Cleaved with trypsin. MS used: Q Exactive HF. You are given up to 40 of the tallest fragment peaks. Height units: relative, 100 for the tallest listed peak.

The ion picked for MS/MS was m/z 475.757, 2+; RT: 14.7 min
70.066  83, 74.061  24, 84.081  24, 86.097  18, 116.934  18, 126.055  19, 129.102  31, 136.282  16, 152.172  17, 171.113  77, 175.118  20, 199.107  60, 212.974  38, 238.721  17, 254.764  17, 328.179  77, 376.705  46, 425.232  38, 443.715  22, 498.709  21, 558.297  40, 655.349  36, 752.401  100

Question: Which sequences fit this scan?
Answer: TPPPPAAGSR (99%)

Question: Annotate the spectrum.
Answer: 175.12 (y1) | 558.30 (y6) | 655.35 (y7) | 328.18 (y7^2+) | 752.40 (y8) | 376.71 (y8^2+) | 425.23 (y9^2+) | 199.11 (b2) | 74.06 (a1) | 171.11 (a2) | 70.07 (P immonium)

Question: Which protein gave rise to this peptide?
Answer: Transmembrane protein 238 (TMEM238, A0AAA9T191), residues 149 to 158.

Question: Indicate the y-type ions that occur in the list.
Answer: y1, y6, y7, y8 and y9.

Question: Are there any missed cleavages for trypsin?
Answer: No missed cleavages.